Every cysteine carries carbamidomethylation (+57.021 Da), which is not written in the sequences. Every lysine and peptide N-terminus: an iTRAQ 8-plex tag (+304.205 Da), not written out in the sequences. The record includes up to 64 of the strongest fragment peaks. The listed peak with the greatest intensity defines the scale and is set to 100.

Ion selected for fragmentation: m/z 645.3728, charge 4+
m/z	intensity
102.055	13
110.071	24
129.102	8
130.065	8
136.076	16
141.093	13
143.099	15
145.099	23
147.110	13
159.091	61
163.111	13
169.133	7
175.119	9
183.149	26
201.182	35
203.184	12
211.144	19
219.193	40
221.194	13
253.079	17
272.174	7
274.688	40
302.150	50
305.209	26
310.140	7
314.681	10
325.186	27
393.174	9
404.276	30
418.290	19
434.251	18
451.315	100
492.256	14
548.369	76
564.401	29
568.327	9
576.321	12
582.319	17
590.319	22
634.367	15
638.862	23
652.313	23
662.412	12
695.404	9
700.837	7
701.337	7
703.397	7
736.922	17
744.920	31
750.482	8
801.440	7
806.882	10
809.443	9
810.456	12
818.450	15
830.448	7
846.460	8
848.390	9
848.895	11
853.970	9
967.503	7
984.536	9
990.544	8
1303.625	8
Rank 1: VAPEEHPVLLTEAP[+15.9949]LNPK (40%); alternatively VAPEEHP[+15.9949]VLLTEAPLNPK (10%); alternatively VAP[+15.9949]EEHPVLLTEAPLNPK (5%)
Observed mass: 2577.462 Da
Peak annotations under the best match:
451.315  y1 +K
548.369  y2 +P
274.688  y2^2+
662.412  y3 +N
404.276  b1 +V
830.448  b5
967.503  b6 +H
582.319  b8^2+ +PV
638.862  b9^2+ +L
695.404  b10^2+ +L
810.456  b12^2+ +TE
736.922  b11-H2O^2+
801.440  b12-H2O^2+
325.186  int(LNP)
102.055  immonium E
110.071  immonium H
305.209  tag ion

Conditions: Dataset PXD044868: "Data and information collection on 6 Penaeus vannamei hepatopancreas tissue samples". The sample derives from Penaeus vannamei. The sample: material: hepatopancreas; treatment: white spot syndrome virus infection; time: 12 h post infection. Protease: trypsin. The measurements were made on Q Exactive HF.